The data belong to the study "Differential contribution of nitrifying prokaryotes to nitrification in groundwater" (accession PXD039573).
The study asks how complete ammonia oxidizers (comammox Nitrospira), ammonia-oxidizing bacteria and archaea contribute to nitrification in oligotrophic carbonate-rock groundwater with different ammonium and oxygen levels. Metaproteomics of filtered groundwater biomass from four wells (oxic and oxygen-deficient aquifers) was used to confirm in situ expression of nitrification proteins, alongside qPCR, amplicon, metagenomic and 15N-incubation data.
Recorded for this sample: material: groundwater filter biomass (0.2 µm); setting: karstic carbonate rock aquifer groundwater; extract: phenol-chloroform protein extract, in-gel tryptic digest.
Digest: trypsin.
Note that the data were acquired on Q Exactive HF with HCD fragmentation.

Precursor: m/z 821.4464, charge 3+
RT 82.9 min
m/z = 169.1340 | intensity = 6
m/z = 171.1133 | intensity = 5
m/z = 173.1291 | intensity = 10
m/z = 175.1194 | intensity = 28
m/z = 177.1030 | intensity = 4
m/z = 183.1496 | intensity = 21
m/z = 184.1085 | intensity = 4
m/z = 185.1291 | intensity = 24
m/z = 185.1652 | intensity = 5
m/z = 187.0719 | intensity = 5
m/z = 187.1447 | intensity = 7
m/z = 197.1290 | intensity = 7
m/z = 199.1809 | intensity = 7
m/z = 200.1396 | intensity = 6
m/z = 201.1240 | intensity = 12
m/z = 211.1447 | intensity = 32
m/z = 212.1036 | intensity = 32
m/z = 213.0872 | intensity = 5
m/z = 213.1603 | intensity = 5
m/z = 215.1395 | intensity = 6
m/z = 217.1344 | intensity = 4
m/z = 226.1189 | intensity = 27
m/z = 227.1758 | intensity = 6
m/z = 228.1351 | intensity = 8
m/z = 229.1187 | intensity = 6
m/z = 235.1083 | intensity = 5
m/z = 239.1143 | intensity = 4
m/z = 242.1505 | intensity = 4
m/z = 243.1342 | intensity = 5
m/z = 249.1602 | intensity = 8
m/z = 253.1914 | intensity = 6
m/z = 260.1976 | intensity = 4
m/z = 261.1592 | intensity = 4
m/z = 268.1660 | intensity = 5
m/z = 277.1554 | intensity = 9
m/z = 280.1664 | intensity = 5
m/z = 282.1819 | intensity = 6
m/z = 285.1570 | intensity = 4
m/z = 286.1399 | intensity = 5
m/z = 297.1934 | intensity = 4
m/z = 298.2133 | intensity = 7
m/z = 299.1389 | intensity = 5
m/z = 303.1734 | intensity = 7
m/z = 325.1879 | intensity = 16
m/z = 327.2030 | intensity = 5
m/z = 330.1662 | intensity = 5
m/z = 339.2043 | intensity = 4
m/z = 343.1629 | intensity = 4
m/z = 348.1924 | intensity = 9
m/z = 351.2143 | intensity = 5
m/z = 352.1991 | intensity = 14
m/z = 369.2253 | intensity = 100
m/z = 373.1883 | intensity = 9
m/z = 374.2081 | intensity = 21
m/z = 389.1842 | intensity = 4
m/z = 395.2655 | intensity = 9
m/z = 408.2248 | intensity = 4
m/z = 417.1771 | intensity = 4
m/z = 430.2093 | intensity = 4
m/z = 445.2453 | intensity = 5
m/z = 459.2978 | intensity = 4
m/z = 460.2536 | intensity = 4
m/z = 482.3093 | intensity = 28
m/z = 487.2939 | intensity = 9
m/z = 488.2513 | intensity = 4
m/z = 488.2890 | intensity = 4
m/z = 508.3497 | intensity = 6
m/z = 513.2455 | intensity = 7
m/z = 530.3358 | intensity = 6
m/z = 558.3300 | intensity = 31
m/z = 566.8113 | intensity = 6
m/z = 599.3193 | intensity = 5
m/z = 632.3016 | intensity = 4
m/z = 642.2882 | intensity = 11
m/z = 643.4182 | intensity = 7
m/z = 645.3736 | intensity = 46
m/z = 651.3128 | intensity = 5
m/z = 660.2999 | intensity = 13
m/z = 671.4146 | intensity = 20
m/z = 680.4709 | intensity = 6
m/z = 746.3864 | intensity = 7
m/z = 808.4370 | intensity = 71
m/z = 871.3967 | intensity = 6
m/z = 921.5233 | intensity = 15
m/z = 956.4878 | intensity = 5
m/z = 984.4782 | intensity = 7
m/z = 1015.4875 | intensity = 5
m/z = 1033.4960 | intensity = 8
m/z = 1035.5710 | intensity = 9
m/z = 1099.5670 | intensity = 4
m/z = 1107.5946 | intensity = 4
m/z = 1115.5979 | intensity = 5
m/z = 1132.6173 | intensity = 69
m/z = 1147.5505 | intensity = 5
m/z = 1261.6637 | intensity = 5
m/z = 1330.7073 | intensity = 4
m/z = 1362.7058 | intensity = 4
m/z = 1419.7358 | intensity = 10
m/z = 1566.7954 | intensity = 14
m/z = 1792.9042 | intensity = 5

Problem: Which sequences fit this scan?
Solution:
1. LALPLYPQFGTEPNIYYIPPR (99%)

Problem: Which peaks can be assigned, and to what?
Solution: 175.12 y1; 183.15 internal LP-CO; 184.11 internal PN-CO; 185.13 b2; 200.14 internal NI-CO; 211.14 internal LP; 212.10 internal PN; 226.12 internal PQ; 228.14 internal NI; 249.16 internal LY-CO; 277.16 internal LY; 282.18 internal ALP; 298.21 b3; 325.19 internal PNI; 351.21 y3-H2O; 352.20 y3-NH3; 369.23 y3; 373.19 internal PQF; 374.21 internal PLY; 389.18 internal YPQ; 395.27 b4; 430.21 internal PQFG; 482.31 y4; 487.29 internal LPLY; 488.25 internal PNIY; 508.35 b5; 566.81 y9(2+); 599.32 internal PLYPQ; 643.42 a6; 645.37 y5; 651.31 internal PNIYY; 660.30 internal PQFGTE; 671.41 b6; 746.39 internal PLYPQF; 808.44 y6; 921.52 y7; 1035.57 y8; 1115.60 y9-NH3; 1132.62 y9; 1261.66 y10; 1330.71 b12; 1362.71 y11; 1419.74 y12; 1566.80 y13

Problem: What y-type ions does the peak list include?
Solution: y1, y3, y4, y5, y6, y7, y8, y9, y10, y11, y12 and y13.